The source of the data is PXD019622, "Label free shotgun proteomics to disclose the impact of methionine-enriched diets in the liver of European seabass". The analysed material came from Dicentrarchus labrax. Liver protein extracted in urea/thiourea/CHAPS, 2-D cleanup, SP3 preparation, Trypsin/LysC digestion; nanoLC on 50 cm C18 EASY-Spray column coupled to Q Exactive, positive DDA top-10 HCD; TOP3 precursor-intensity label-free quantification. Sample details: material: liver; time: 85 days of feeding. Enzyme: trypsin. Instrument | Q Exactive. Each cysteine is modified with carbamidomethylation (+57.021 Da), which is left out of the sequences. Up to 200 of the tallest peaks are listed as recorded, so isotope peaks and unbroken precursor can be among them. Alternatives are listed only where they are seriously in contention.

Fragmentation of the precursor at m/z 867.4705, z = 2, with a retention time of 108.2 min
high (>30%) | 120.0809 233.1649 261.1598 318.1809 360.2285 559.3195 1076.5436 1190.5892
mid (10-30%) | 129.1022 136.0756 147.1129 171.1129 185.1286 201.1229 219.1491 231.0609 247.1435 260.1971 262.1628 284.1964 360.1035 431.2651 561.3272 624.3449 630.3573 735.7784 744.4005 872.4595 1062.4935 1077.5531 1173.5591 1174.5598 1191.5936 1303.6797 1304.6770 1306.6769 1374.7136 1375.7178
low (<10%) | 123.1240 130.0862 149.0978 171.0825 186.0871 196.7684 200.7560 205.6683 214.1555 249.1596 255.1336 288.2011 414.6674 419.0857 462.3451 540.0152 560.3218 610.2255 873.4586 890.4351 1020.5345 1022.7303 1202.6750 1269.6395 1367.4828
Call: LFVALNGFQNAGNQLK 0.99
Matched intensity: 75%; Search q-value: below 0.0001; Protein's organism: Dicentrarchus labrax; Measured neutral mass: 1732.926 Da
Ions assigned:
* 261.16 = b2+
* 120.08 = imm(F)
* 233.16 = a2+
* 360.23 = b3+
* 1190.59 = y11+
* 559.32 = y5+
* 1076.54 = y10+
* 318.18 = FVA internal
* 129.10 = y1-H2O+
* 1077.55 = y10+ 13C
* 1191.59 = y11+ 13C
* 630.36 = y6+
* 185.13 = AL internal
* 744.40 = y7+
* 1374.71 = y13+
* 1303.68 = y12+
* 431.27 = b4+
* 1173.56 = y11-NH3+
* 1375.72 = y13+ 13C
* 262.16 = b2+ 13C
* 872.46 = y8+
* 260.20 = y2+
* 247.14 = FV internal
* 171.11 = VA internal
* 147.11 = y1+
* 284.20 = VAL internal
* 219.15 = FV-CO internal
* 1304.68 = y12+ 13C
* 1174.56 = y11-NH3+ 13C
* 130.09 = y1-NH3+
* 560.32 = y5+ 13C
* 873.46 = y8+ 13C
* 186.09 = NA internal